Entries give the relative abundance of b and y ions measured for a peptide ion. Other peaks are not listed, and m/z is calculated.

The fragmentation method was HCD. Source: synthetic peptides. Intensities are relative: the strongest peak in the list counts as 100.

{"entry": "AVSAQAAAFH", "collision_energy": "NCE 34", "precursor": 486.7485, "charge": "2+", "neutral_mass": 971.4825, "mz_values": [156.077,258.145,303.145,715.352,516.257,171.113,374.182,445.219,802.384,644.315,329.182,322.661,358.180], "intensity_values": [100,15,15,15,14,10,9,9,6,5,3,2,2], "assignment": ["y1","b3","y2","y7","y5","b2","y3","y4","y8","y6","b4","y6^2+","y7^2+"]}

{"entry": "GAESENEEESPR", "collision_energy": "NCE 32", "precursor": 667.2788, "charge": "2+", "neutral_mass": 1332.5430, "mz_values": [1076.449,860.374,617.289,359.204,129.066,989.417,746.332,272.172,488.246,258.108,1205.492,345.140,175.119,474.183,717.269,430.691,538.728,588.226,603.249], "intensity_values": [100,99,65,58,52,48,47,41,41,23,13,10,7,4,3,2,2,2,2], "assignment": ["y9","y7","y5","y3","b2","y8","y6","y2","y4","b3","y10","b4","y1","b5","b7","y7^2+","y9^2+","b6","y10^2+"]}

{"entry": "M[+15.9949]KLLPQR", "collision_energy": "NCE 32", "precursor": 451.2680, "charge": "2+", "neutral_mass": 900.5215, "mz_values": [626.398,400.230,513.314,389.222,276.138,175.119,754.493,502.306,377.750,303.178], "intensity_values": [100,68,66,23,22,12,11,7,6,2], "assignment": ["y5","y3","y4","b3","b2","y1","y6","b4","y6^2+","y2"]}

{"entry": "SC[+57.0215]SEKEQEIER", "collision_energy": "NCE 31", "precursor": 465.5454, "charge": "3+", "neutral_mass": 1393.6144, "mz_values": [574.283,466.246,803.389,248.070,417.246,546.288,654.298,674.347,175.119,304.162,530.767,931.484,721.282], "intensity_values": [100,54,26,22,17,17,17,17,12,12,10,8,2], "assignment": ["y9^2+","y7^2+","y6","b2","y3","y4","y10^2+","y5","y1","y2","y8^2+","y7","b6"]}

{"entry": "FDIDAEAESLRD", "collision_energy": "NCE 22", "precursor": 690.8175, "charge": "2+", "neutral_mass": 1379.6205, "mz_values": [690.342,1005.448,819.384,263.103,890.421,624.299,490.262,619.305,559.770,1118.532,491.214,376.187,562.251,290.146,762.330,403.230,1233.559,134.045,978.405,1091.489], "intensity_values": [100,63,48,43,36,31,28,28,25,25,23,18,17,12,11,8,7,2,2,2], "assignment": ["y6","y9","y7","b2","y8","b11^2+","y4","y5","y10^2+","y10","b4","b3","b5","y2","b7","y3","y11","y1","b9","b10"]}

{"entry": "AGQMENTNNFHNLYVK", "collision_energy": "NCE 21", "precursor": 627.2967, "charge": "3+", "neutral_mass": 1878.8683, "mz_values": [812.383,746.863,257.124,682.341,625.320,129.066,388.165,876.412,904.923,574.796,517.208,147.113,246.181,517.775,636.372,773.430,867.389,409.245,817.854], "intensity_values": [100,61,33,29,10,9,7,7,7,5,4,3,2,2,2,2,2,1,1], "assignment": ["y13^2+","y12^2+","b3","y11^2+","y10^2+","b2","b4","y14^2+","y15^2+","y9^2+","b5","y1","y2","y8^2+","y5","y6","b15^2+","y3","b14^2+"]}

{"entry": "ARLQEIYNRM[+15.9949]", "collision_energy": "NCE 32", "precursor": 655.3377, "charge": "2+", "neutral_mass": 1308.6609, "mz_values": [572.815,598.331,711.415,228.146,874.478,988.521], "intensity_values": [100,75,50,25,25,25], "assignment": ["b9^2+","b5","b6","b2","b7","b8"]}